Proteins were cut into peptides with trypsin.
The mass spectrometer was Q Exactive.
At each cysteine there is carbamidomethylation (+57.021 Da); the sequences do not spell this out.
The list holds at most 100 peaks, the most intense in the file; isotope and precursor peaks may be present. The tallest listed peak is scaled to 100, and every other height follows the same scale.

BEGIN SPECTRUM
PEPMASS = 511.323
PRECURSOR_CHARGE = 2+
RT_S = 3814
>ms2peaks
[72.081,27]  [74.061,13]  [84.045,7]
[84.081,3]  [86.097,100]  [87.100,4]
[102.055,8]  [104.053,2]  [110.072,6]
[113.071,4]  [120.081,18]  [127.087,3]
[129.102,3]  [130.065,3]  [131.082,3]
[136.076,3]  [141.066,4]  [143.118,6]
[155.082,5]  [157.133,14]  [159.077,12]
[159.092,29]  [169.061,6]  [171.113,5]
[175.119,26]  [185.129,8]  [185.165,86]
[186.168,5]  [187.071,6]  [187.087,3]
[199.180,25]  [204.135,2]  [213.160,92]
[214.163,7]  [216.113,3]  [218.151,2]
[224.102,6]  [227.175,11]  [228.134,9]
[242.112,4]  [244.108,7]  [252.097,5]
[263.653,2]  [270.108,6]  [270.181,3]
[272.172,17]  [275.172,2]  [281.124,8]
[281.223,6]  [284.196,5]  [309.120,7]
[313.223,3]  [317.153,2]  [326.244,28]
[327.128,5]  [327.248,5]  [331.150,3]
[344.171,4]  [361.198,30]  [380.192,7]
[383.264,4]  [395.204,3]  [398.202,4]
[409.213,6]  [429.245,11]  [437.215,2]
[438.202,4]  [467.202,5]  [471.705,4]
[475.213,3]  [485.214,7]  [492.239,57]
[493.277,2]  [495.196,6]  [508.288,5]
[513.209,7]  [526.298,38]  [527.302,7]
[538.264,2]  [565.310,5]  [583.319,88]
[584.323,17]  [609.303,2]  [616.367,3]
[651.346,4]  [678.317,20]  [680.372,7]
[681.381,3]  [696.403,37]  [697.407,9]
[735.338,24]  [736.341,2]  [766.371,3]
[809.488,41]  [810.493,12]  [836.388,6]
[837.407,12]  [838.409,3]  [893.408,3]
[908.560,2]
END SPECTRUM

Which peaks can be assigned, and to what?
204.14,y2
275.17,y3
429.25,y5
526.30,y6
263.65,y6^2
583.32,y7
696.40,y8
809.49,y9
908.56,y10
213.16,b2
326.24,b3
129.10,y1-18
185.17,a2
127.09,GP-28 internal
143.12,LG-28 internal
155.08,GP internal
171.11,LG internal
199.18,LL-28 internal
227.18,LL internal
284.20,LLG internal
380.19,PPGAG internal
383.26,VLLG internal
72.08,immonium V
84.08,immonium K-17
86.10,immonium L/I
87.10,immonium L/I isotope
186.17,a2 isotope
214.16,b2 isotope
327.25,b3 isotope
527.30,y6 isotope
584.32,y7 isotope
697.41,y8 isotope
810.49,y9 isotope

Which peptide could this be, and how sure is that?
LVLLGPPGAGK 99%
Probably co-isolated: EGTGWMWR/2 at m/z 511.73, with y1 175.12, b2 187.07, y2 361.20, y3 492.24, y4 678.32, y5 735.34, y6 836.39, y7 893.41